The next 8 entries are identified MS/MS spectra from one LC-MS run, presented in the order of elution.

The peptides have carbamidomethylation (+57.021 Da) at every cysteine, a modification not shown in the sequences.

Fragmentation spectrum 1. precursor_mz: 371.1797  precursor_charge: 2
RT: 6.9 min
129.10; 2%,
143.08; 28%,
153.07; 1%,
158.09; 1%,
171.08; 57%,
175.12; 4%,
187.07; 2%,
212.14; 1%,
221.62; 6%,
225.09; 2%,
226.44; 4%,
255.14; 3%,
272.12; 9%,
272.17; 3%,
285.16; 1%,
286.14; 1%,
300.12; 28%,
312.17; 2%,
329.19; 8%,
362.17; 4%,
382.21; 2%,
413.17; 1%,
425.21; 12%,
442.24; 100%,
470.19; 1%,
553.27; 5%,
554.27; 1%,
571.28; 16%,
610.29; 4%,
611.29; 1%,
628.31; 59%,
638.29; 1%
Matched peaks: 175.12 y1 +R, 272.17 y2 +P, 329.19 y3 +G, 187.07 b2 +EG, 413.17 b4 +EP, 470.19 b5 +G, 158.09 y1-NH3, 255.14 y2-NH3, 312.17 y3-NH3, 362.17 parent-H2O++
Shortlist:
1) EGEPGPR (0.90)
Modified residues: none
Cleavages seen: 4 of 6
Protein: Collagen alpha-2(IX) chain (COL9A2, Q14055)

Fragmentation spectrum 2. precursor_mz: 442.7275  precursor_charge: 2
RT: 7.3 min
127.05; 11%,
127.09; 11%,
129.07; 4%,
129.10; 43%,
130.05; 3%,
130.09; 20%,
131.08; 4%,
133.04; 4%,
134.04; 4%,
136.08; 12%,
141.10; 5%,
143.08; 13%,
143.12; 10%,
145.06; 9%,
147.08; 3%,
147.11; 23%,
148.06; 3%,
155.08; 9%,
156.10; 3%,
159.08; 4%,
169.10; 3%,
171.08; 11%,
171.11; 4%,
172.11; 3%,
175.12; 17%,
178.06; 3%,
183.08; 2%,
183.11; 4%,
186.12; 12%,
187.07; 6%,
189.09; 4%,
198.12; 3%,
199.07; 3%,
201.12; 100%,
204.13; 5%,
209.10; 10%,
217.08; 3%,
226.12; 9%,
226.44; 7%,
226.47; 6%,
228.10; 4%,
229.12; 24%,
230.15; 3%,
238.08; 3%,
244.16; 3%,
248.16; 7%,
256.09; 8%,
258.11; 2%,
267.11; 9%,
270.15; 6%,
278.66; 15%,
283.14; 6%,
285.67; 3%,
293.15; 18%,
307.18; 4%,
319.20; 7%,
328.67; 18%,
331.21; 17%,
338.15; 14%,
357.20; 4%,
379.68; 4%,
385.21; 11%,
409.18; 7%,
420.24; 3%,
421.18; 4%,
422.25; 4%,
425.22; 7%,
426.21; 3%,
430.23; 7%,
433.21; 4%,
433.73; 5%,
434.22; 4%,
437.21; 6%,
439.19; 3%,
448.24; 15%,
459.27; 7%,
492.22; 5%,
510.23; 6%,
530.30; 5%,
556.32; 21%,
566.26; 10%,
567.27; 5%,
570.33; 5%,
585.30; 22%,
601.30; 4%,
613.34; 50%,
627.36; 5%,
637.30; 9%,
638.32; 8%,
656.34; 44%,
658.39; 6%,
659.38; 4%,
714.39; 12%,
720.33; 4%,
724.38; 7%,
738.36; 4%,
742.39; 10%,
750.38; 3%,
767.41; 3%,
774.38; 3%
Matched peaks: 147.11 y1 +K, 248.16 y2 +T, 319.20 y3 +A, 448.24 y4 +E, 585.30 y5 +H, 293.15 y5++, 656.34 y6 +A, 328.67 y6++, 385.21 y7++ +L, 229.12 b2 +DL, 437.21 b4 +AH, 566.26 b5 +E, 637.30 b6 +A, 129.10 y1-H2O, 130.09 y1-NH3, 230.15 y2-H2O, 430.23 y4-H2O, 638.32 y6-H2O, 720.33 b7-H2O, 201.12 a2, 433.73 parent-H2O++, 338.15 internal AHE, 409.18 internal AHEA, 439.19 internal HEAT
Shortlist:
1) DLAHEATK (0.99)
Modified residues: none
Cleavages seen: 7 of 7
Protein: Laminin subunit alpha-2 (LAMA2, P24043)
Looks chimeric with: GSEGPQGVR, charge 2, m/z 443.72; its peaks: 145.06 b2, 175.12 y1, 331.21 y3, 459.27 y4, 556.32 y5, 613.34 y6, 742.39 y7

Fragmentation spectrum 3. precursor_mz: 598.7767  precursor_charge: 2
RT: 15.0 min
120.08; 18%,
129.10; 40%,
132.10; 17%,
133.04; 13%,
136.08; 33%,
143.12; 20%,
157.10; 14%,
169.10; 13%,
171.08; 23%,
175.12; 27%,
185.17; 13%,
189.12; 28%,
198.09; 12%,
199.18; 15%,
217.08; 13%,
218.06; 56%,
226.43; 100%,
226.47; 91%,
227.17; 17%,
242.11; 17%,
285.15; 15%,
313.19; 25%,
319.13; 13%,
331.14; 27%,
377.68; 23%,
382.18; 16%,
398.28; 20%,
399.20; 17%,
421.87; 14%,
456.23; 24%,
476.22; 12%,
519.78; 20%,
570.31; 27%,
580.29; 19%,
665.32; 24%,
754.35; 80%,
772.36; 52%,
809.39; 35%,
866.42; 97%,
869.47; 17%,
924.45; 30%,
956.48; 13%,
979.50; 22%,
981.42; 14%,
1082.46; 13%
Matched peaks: 175.12 y1 +R, 665.32 y6, 809.39 y8 +GS, 866.42 y9 +G, 979.50 y10 +L, 218.06 b2 +CG, 331.14 b3 +L, 133.04 a1, 285.15 internal GLGG, 120.08 imm. F
Shortlist:
1) CGLGGSSAQGFR (0.90)
Modified residues: only the fixed ones
Cleavages seen: 5 of 11
Protein: Keratin, type I cytoskeletal 24 (KRT24, Q2M2I5)

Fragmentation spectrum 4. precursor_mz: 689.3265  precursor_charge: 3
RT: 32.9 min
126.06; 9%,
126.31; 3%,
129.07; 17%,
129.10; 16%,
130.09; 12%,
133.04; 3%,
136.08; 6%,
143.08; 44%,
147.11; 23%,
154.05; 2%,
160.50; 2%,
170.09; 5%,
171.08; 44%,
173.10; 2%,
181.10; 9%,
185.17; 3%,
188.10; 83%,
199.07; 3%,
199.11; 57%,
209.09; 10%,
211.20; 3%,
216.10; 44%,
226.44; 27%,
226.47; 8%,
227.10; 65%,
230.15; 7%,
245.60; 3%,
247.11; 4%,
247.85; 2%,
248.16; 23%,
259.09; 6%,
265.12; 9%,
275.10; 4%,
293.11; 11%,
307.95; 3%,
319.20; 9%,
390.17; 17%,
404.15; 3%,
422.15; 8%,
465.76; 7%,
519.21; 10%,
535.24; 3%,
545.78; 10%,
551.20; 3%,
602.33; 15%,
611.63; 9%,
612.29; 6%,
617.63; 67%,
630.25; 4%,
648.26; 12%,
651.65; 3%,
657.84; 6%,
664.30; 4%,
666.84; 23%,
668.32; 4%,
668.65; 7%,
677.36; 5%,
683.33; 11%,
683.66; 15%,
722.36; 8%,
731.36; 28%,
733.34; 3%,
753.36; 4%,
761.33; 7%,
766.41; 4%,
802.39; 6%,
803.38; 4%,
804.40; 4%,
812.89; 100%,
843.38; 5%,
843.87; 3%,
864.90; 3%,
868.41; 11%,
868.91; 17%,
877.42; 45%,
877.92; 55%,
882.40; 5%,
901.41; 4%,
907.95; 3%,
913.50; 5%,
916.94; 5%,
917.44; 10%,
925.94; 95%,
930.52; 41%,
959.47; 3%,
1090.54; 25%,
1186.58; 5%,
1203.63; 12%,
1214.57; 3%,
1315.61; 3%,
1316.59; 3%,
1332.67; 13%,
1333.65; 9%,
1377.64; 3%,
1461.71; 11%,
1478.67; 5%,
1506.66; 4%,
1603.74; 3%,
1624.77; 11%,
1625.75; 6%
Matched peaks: 147.11 y1 +K, 248.16 y2 +T, 319.20 y3 +A, 677.36 y7, 930.52 y9 +PR, 465.76 y9++, 1090.54 y10 +C, 545.78 y10++, 1203.63 y11 +L, 602.33 y11++, 1332.67 y12 +E, 666.84 y12++, 1461.71 y13 +E, 731.36 y13++, 1624.77 y14 +Y, 812.89 y14++, 877.42 y15++ +E, 925.94 y16++ +P, 617.63 y16+++, 216.10 b2 +NT, 129.10 y1-H2O, 130.09 y1-NH3, 230.15 y2-H2O, 913.50 y9-NH3, 657.84 y12-H2O++, 722.36 y13-H2O++, 868.41 y15-H2O++, 868.91 y15-NH3++, 916.94 y16-H2O++, 917.44 y16-NH3++, 199.07 b2-NH3, 901.41 b16-NH3++, 188.10 a2, 683.33 parent-H2O+++, 683.66 parent-NH3+++, 181.10 internal TP-H2O, 199.11 internal TP, 209.09 internal PE-H2O, 227.10 internal PE, 259.09 internal EE, 265.12 internal EY-CO, 275.10 internal EY-H2O, 293.11 internal EY, 390.17 internal PEY, 422.15 internal EYE, 519.21 internal PEYE, 535.24 internal YEEL, 551.20 internal EYEE, 648.26 internal PEYEE, 761.33 internal PEYEEL, 133.04 imm. C(cam), 136.08 imm. Y, 877.92 y15++ iso1
Shortlist:
1) NTPEYEELCPRGPGFATK (0.99)
Modified residues: only the fixed ones
Cleavages seen: 12 of 17
Protein: Fibrillin-1 (FBN1, P35555)

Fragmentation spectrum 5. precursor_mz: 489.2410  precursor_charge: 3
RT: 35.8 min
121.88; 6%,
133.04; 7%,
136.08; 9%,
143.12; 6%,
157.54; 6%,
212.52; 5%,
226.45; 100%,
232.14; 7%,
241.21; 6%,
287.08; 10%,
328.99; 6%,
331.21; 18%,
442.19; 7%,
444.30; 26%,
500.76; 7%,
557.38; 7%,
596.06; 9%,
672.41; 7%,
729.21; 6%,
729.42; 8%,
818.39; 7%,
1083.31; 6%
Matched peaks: 232.14 y2 +GR, 331.21 y3 +V, 444.30 y4 +L, 557.38 y5 +L, 672.41 y6 +D, 729.42 y7 +G, 287.08 b3-H2O, 442.19 internal PATGD, 133.04 imm. C(cam), 136.08 imm. Y
Shortlist:
1) GSCYPATGDLLVGR (0.90)
Modified residues: only the fixed ones
Cleavages seen: 6 of 13
Protein: Laminin subunit beta-2 (LAMB2, P55268)

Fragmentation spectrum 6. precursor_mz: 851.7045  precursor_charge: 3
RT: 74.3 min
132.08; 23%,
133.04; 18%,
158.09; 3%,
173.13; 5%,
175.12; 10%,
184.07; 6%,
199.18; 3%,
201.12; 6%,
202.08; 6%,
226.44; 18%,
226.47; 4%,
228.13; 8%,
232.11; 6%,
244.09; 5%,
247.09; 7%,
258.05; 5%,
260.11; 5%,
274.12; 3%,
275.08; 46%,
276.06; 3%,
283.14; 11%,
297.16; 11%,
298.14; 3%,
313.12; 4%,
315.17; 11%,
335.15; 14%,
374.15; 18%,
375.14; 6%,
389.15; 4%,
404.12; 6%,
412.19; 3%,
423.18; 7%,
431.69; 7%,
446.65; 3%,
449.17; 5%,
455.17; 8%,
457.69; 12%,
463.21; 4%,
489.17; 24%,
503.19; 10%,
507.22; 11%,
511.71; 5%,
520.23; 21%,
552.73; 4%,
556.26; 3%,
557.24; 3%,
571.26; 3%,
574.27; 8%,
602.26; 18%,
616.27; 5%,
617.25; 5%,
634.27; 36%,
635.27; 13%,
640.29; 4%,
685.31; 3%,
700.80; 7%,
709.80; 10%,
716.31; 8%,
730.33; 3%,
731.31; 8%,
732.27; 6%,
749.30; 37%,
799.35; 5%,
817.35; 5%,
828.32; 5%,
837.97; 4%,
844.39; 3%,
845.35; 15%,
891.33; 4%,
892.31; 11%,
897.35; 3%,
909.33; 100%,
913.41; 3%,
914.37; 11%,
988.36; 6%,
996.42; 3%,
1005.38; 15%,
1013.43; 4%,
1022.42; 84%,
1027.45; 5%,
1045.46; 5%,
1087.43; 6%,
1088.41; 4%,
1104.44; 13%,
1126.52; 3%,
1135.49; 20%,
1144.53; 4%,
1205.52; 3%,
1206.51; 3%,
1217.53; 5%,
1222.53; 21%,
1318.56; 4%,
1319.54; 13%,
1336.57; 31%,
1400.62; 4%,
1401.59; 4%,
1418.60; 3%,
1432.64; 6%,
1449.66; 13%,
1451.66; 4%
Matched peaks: 175.12 y1 +R, 335.15 y2 +C, 463.21 y3 +Q, 232.11 y3++, 520.23 y4 +G, 634.27 y5 +N, 749.30 y6 +D, 909.33 y7 +C, 455.17 y7++, 1022.42 y8 +L, 511.71 y8++, 1135.49 y9 +L, 1222.53 y10 +S, 1336.57 y11 +N, 1449.66 y12 +L, 275.08 b2 +NC, 374.15 b3 +V, 489.17 b4 +D, 602.26 b5 +I, 716.31 b6 +N, 845.35 b7 +E, 1005.38 b8 +C, 1104.44 b9 +V, 1217.53 b10 +L, 1418.60 b12 +NS, 158.09 y1-NH3, 617.25 y5-NH3, 732.27 y6-NH3, 891.33 y7-H2O, 892.31 y7-NH3, 446.65 y7-NH3++, 503.19 y8-NH3++, 1318.56 y11-H2O, 1319.54 y11-NH3, 1432.64 y12-NH3, 258.05 b2-NH3, 828.32 b7-NH3, 1087.43 b9-NH3, 1401.59 b12-NH3, 247.09 a2, 574.27 a5, 817.35 a7, 173.13 internal SL-CO, 184.07 internal NS-H2O, 201.12 internal SL, 202.08 internal NS, 228.13 internal IN, 244.09 internal NE, 260.11 internal CV, 274.12 internal LC, 276.06 internal CD, 297.16 internal LNS-H2O, 315.17 internal LNS, 389.15 internal ECV, 404.12 internal NEC, 133.04 imm. C(cam)
Shortlist:
1) NCVDINECVLNSLLCDNGQCR (0.99)
Modified residues: only the fixed ones
Cleavages seen: 19 of 20
Protein: Fibrillin-1 (FBN1, P35555)

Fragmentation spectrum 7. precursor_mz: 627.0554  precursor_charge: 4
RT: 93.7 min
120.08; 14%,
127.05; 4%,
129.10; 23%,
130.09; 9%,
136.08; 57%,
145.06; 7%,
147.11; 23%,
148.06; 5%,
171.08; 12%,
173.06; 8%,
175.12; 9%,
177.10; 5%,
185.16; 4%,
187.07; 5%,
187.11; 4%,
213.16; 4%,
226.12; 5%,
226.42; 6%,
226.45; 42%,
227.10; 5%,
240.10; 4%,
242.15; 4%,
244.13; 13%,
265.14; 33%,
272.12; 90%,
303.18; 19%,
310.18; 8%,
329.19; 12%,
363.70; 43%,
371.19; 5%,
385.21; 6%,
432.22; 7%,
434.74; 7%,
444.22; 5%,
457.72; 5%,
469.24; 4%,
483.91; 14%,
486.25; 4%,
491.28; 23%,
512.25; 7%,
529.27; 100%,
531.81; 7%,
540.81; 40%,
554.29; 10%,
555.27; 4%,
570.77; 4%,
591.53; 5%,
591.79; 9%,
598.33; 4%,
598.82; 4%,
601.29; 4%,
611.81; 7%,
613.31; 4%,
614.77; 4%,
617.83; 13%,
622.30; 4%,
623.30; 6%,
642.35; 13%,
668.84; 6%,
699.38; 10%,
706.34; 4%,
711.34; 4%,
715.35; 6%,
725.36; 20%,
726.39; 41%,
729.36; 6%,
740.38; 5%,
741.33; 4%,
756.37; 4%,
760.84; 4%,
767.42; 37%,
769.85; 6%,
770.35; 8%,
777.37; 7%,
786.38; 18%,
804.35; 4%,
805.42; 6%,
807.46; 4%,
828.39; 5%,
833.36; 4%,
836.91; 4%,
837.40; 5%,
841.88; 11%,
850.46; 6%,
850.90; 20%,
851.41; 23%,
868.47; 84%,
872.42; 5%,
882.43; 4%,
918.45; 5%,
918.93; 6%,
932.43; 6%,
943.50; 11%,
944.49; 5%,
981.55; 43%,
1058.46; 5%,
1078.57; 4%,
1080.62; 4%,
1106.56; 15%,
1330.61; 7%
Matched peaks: 175.12 y1 +R, 303.18 y2 +Q, 432.22 y3 +E, 529.27 y4 +P, 265.14 y4++, 642.35 y5 +L, 805.42 y6 +Y, 173.06 b2 +DG, 272.12 b3 +V, 371.19 b4 +V, 486.25 b14+++, 786.38 b15++ +D, 850.90 b16++ +E, 932.43 b17++ +Y, 512.25 y4-NH3, 777.37 b15-H2O++, 145.06 a2, 244.13 a3, 120.08 imm. F, 136.08 imm. Y
Shortlist:
1) DGVVSVNKHSGQFTDEYLPEQR (0.99)
Modified residues: none
Cleavages seen: 11 of 21
Protein: Nidogen-2 (NID2, Q14112)
Looks chimeric with: GDVLTGRPFYK, charge 2, m/z 626.84; its peaks: 147.11 y1, 310.18 y2, 385.21 b4, 699.38 b7, 767.42 y6, 868.47 y7, 943.50 b9, 981.55 y8, 1080.62 y9, 1106.56 b10

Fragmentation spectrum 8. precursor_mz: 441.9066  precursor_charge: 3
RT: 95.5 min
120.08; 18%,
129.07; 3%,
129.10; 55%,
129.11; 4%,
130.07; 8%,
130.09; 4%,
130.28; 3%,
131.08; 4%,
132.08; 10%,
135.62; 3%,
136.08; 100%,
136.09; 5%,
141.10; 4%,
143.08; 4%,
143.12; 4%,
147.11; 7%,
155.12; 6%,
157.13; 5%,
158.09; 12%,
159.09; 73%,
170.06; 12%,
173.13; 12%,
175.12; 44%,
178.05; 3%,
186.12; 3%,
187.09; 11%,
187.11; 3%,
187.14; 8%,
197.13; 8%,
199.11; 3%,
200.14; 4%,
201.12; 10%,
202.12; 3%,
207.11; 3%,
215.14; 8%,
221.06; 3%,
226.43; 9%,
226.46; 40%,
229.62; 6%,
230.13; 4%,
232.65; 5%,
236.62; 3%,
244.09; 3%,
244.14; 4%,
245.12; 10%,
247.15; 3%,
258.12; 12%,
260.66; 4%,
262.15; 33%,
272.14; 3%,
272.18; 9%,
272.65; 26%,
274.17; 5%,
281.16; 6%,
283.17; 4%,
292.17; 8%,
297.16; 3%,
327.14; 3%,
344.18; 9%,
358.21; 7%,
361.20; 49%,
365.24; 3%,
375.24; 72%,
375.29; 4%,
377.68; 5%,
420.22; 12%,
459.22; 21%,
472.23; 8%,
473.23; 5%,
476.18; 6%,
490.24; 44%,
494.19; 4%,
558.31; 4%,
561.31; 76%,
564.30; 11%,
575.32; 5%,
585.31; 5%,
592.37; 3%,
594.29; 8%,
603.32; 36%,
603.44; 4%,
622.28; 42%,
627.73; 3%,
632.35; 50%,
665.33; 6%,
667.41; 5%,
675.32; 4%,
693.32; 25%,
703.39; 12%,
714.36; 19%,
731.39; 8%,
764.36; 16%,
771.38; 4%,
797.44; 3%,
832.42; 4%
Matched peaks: 175.12 y1 +R, 361.20 y2 +W, 490.24 y3 +E, 603.32 y4 +L, 731.39 y5 +Q, 832.42 y6 +T, 292.17 b2 +YK, 297.16 b5++ +TVT, 158.09 y1-NH3, 344.18 y2-NH3, 472.23 y3-H2O, 236.62 y3-H2O++, 585.31 y4-H2O, 714.36 y5-NH3, 575.32 b5-H2O, 129.11 imm. R, 136.08 imm. Y, 159.09 imm. W
Shortlist:
1) YKTVTQLEWR (0.99)
Modified residues: none
Cleavages seen: 7 of 9
Protein: EMILIN-2 (EMILIN2, Q9BXX0)
Looks chimeric with: KADGSYAAWLSR, charge 3, m/z 442.23; its peaks: 200.14 b2, 262.15 y2, 375.24 y3, 459.22 b5, 561.31 y4, 622.28 b6, 632.35 y5, 693.32 b7, 703.39 y6, 764.36 b8

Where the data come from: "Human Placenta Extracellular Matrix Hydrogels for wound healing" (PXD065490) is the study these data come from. The sample analysed here came from Homo sapiens. Placental ECM proteins extracted, trypsin digested, C18 desalted; label-free reverse-phase nanoLC (Vanquish Neo) on Orbitrap Exploris 480 with FAIMS Pro. Recorded for this sample: material: decellularized placental extracellular matrix. Proteins were subjected to digestion with trypsin. The measurements were made on Orbitrap Exploris 480.